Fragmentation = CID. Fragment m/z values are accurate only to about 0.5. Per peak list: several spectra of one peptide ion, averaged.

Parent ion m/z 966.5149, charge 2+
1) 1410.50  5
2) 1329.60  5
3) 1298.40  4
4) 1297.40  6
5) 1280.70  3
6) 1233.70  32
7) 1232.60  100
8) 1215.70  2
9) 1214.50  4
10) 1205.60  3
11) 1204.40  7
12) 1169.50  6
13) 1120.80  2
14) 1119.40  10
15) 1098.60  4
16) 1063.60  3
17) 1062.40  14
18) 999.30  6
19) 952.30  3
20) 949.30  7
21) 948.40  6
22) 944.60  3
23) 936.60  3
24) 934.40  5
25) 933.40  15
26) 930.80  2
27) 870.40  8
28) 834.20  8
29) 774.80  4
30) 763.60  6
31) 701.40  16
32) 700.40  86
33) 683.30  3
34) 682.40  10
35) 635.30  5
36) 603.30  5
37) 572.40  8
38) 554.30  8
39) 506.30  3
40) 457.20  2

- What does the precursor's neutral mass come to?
  By the relation M = (m/z − 1.00728) × 2, M is 1931.015 Da.

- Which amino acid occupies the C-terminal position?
  That is lysine (K).

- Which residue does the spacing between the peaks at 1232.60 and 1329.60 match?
  The difference is 97.00, which corresponds to proline (P), residue mass 97.05.

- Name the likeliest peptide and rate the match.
  AALEHLQAVEGIPPPFDK (prob. 0.99)

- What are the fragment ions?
  b12 (1232.60), y6 (700.40), b12+i (1233.70), y6+i (701.40), b9 (933.40), b10 (1062.40), y6-H2O (682.40), b11 (1119.40), y8 (870.40), b8 (834.20), y11 (1169.50), y9 (999.30), b13 (1329.60), b6 (635.30), y5 (603.30), b9+i (934.40), b12-H2O (1214.50), y10 (1098.60), b10+i (1063.60), y4 (506.30), b12-H2O+i (1215.70), y17^2 (930.80)

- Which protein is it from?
  Large ribosomal subunit protein uL13A (rpl1602, O42848), residues 98 to 115; the same sequence is also encoded elsewhere (other genes: 1).

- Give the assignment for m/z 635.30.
  m/z 635.30: b6, the first 6 residues (AALEHL), charge 1+.

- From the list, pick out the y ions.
  y4, y5, y6, y8, y9, y10, y11 and y17.